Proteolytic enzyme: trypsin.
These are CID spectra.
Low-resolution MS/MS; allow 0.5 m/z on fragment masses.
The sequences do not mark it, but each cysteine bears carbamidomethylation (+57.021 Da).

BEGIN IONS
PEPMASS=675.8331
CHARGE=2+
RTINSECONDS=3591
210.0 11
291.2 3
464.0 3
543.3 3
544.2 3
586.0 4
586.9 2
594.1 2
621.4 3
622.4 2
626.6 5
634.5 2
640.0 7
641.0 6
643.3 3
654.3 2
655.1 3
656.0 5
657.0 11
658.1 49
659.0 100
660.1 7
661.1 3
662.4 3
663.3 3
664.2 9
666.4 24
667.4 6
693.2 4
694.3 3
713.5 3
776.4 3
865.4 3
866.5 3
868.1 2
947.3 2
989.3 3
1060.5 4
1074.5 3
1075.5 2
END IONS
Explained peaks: 291.2: y3, 693.2: y7, 658.1: b7, 989.3: b10, 1060.5: b11, 666.4: parent-H2O^2
Shortlist:
1. SASLEAVMEAASGK (prob. 60%)
Precursor neutral mass: 1349.652 Da